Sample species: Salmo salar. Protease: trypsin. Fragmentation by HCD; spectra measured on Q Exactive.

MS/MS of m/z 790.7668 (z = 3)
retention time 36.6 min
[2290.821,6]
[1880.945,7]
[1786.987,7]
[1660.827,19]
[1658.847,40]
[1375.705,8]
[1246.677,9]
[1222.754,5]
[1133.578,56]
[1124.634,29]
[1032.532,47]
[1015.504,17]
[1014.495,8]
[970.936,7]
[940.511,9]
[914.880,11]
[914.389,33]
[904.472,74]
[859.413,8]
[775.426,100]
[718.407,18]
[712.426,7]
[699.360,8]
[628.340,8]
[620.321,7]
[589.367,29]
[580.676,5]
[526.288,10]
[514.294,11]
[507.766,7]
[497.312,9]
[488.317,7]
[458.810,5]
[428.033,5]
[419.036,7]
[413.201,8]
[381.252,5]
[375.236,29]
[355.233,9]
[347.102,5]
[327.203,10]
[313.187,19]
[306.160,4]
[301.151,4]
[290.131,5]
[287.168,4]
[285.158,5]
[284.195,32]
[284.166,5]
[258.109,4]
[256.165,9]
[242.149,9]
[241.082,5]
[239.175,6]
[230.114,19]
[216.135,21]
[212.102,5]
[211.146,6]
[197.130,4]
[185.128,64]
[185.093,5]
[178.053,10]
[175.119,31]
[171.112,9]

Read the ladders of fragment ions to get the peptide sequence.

The precursor has m/z 790.7668 and charge 3+, which gives a neutral mass of 2369.279 Da.

The y ladder begins at 19.018 (water plus a proton) and is read from the C-terminus:
y1 175.119: +156.101 = R
y3 375.236: +200.117 = a gap that fits L/I + S, or T + V (order open)
y4 488.317: +113.081 = L/I
y5 589.367: +101.050 = T
y6 718.407: +129.040 = E
y7 775.426: +57.019 = G
y8 904.472: +129.046 = E
y9 1032.532: +128.060 = Q
y10 1133.578: +101.046 = T
y11 1246.677: +113.099 = L/I
y12 1375.705: +129.028 = E
y ion 1658.847: +283.142 = a gap that fits P + W (order open)
MH+ - last y ion: 711.44 = an unresolved gap

The b ladder begins at 1.007 (a proton) and is read from the N-terminus:
b2 185.128: +184.121 = a gap that fits A + L/I (order open)
b3 284.195: +99.067 = V
b4 355.233: +71.038 = A
b6 497.312: +142.079 = a gap consistent with A + A
b8 712.426: +215.114 = a gap that fits K + S (order open)
b ion 1124.634: +412.208 = an unresolved gap

These singly charged ions give only part of the sequence: [184.121 Da]VA[142.079 Da][215.114 Da][283.142 Da]ELTQEGETL[200.117 Da]R. Mass does not tell L from I, so L stands for either.

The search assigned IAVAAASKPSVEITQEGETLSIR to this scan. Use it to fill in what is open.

184.121 = IA (calculated 184.121)
142.079 = AA (calculated 142.074)
215.114 = SK (calculated 215.127)
283.142 = PSV (calculated 283.153)
200.117 = SI (calculated 200.116)
The whole peptide comes to 2369.280 Da, against 2369.279 measured.

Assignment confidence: 0.99
Peak assignments: 775.426 = y7, 904.472 = y8, 185.128 = b2, 1133.578 = y10, 1032.532 = y9, 1658.847 = y15, 284.195 = b3, 175.119 = y1, 375.236 = y3, 589.367 = y5, 1124.634 = b12, 216.135 = internal-SK, 313.187 = internal-SKP, 230.114 = internal-TQ, 718.407 = y6, 1015.504 = y9-NH3, 526.288 = internal-PSVEI, 242.149 = internal-AVA, 1246.677 = y11, 497.312 = b6, 355.233 = b4, 171.112 = internal-AV, 1375.705 = y12, 413.201 = internal-PSVE, 488.317 = y4, 712.426 = b8, 507.766 = y9-H2O++, 185.093 = internal-PS, 212.102 = internal-TQ-H2O, 301.151 = internal-AAAS, 258.109 = internal-QE